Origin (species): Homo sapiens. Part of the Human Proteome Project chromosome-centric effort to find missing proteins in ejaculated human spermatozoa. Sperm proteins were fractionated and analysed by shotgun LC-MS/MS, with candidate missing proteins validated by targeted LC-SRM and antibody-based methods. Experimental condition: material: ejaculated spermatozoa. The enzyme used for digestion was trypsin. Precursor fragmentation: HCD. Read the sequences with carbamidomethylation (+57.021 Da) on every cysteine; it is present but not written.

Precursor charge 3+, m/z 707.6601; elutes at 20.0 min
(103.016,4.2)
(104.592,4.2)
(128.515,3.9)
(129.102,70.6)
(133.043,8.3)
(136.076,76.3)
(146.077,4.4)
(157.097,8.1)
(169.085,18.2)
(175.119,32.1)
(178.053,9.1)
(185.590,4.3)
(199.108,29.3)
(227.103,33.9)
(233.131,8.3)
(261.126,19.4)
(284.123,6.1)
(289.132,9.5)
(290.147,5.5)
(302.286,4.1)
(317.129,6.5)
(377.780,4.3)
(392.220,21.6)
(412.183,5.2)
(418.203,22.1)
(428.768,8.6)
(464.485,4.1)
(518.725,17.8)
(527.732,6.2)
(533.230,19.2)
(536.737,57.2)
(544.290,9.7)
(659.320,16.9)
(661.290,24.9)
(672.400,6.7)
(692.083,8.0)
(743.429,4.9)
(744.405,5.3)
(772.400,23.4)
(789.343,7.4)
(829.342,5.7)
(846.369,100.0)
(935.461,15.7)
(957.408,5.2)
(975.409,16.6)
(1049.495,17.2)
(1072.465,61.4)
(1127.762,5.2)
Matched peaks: 175.119 y1 +R | 290.147 y2 +D | 418.203 y3 +Q | 533.230 y4 +D | 661.290 y5 +Q | 789.343 y6 +Q | 846.369 y7 +G | 975.409 y8 +E | 1072.465 y9 +P | 536.737 y9^2 | 157.097 b2 +GV | 317.129 b3 +C | 544.290 b5 +KV | 659.320 b6 +D | 772.400 b7 +L | 935.461 b8 +Y | 1049.495 b9 +N | 829.342 y7-NH3 | 957.408 y8-H2O | 527.732 y9-H2O^2 | 129.102 a2 | 289.132 a3 | 744.405 a7 | 199.108 internal PE-CO | 227.103 internal PE | 284.123 internal PEG | 412.183 internal PEGQ | 133.043 immonium C(cam) | 136.076 immonium Y
Plausible peptides:
#1 GVCKVDLYNPEGQQDQDR, very strong, 99%
Mods: only the fixed ones; Chemical formula: C87H137N27O33S; Explained intensity: 81%; Species: Homo sapiens; Residues whose order the peaks leave open: G1-V2, K4-V5